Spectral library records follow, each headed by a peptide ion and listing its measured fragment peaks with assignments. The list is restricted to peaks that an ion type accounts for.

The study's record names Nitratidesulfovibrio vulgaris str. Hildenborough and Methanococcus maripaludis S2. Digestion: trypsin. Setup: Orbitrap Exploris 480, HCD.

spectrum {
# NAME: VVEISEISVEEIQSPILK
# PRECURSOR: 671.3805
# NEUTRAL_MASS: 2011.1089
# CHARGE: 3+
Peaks
102.055  38 (E immonium) / 129.103  100 (y1-H2O) / 130.086  15 (y1-NH3) / 147.113  53 (y1) / 171.149  57 (a2) / 187.145  30 (y3++) / 199.145  32 (b2) / 260.198  21 (y2) /
328.188  28 (b3) / 330.169  53 (internal EIS) / 342.204  23 (internal VEI) / 441.271  15 (b4) / 443.251  14 (internal ISEI) / 445.194  15 (internal SVEE) / 470.334  45 (y4) / 557.366  67 (y5) /
639.334  22 (b6-H2O) / 657.350  30 (b6) / 667.420  17 (y6-H2O) / 668.398  29 (y6-NH3) / 685.428  62 (y6) / 770.430  17 (b7) / 798.519  39 (y7) / 839.453  16 (b8-H2O) /
927.551  38 (y8) / 938.523  15 (b9-H2O) / 1056.595  55 (y9) / 1242.692  25 (y11)
}
How sure: almost certain

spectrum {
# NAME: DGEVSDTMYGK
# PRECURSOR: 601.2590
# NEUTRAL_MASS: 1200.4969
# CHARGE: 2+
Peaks
102.055  31 (E immonium) / 129.103  13 (y1-H2O) / 130.087  2 (y1-NH3) / 145.061  10 (a2) / 147.114  5 (y1) / 173.057  33 (b2) / 186.125  3 (y2-H2O) / 187.072  8 (internal GE) /
187.108  2 (y2-NH3) / 201.125  4 (internal EV-CO) / 204.135  19 (y2) / 211.110  2 (internal EV-H2O) / 229.120  4 (internal EV) / 274.104  9 (a3) / 284.089  13 (b3-H2O) / 286.105  2 (internal SDT-H2O) /
302.100  74 (b3) / 304.116  7 (internal SDT) / 330.113  2 (internal DTM-H2O) / 348.123  2 (internal DTM) / 367.199  33 (y3) / 373.172  4 (a4) / 383.155  2 (b4-H2O) / 401.170  5 (b4) /
435.156  6 (internal SDTM) / 498.242  9 (y4) / 599.289  18 (y5) / 697.294  2 (y6-NH3) / 714.315  17 (y6) / 783.336  5 (y7-H2O) / 801.349  100 (y7) / 882.407  4 (y8-H2O) /
900.417  56 (y8) / 1011.450  2 (y9-H2O) / 1029.462  3 (y9)
}
How sure: almost certain

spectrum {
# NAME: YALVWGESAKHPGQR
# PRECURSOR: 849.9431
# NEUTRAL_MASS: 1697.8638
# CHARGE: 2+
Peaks
136.076  8 (Y immonium) / 159.092  5 (W immonium) / 175.120  9 (y1) / 207.114  8 (a2) / 235.108  57 (b2) / 284.197  4 (internal ALV) / 286.156  4 (internal VW) / 348.192  84 (b3) /
360.200  6 (y3) / 373.153  4 (internal WGE) / 419.267  18 (a4) / 440.223  5 (y4-NH3) / 447.261  19 (b4) / 457.252  100 (y4) / 594.311  55 (y5) / 605.344  5 (a5) /
618.301  4 (y11-NH3++) / 626.813  46 (y11++) / 633.339  10 (b5) / 676.347  27 (y12++) / 690.363  4 (b6) / 722.409  19 (y6) / 732.890  22 (y13++) / 733.393  24 (y13++ 13C) /
768.407  5 (y14++) / 793.449  11 (y7) / 880.480  28 (y8) / 1009.520  19 (y9) / 1049.515  5 (y10-NH3) / 1066.541  83 (y10) / 1224.614  28 (b11-H2O) / 1235.593  7 (y11-NH3) /
1242.621  4 (b11) / 1252.620  100 (y11) / 1351.684  16 (y12)
}
How sure: almost certain

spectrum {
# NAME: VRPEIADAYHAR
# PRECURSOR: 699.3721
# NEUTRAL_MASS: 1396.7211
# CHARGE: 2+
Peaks
110.072  15 (H immonium) / 136.077  5 (Y immonium) / 157.109  5 (y1-H2O) / 175.120  53 (y1) / 227.103  5 (internal PE) / 229.129  8 (y2-NH3) / 239.151  54 (b2-NH3) / 246.158  8 (y2) /
256.178  32 (b2) / 482.273  10 (b4) / 571.785  26 (y10++) / 576.796  8 (b10++) / 612.313  7 (b11++) / 617.318  73 (y5) / 641.322  6 (y11-NH3++) / 690.366  23 (parent-H2O++) /
690.857  64 (parent-NH3++) / 732.351  8 (y6) / 781.424  65 (b7) / 916.466  14 (y8) / 1015.529  14 (b9) / 1142.563  100 (y10) / 1152.582  5 (b10) / 1195.623  6 (a11) /
1223.622  16 (b11)
}
How sure: almost certain

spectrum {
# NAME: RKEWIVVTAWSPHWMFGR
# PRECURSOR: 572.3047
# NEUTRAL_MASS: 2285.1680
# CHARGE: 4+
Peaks
120.081  39 (F immonium) / 159.092  52 (W immonium) / 357.205  16 (b5++) / 406.746  18 (b6++) / 417.199  36 (y6++) / 465.726  47 (y7++) / 509.240  21 (y8++) / 510.249  30 (y4) /
600.327  32 (b4) / 602.279  38 (y9++) / 637.801  27 (y10++) / 688.325  62 (y11++) / 696.328  48 (y5) / 713.413  33 (b5) / 737.857  27 (y12++) / 787.383  16 (y13++) /
812.481  36 (b6) / 833.387  17 (y6) / 930.444  100 (y7) / 1017.476  54 (y8) / 1203.561  23 (y9)
}
How sure: almost certain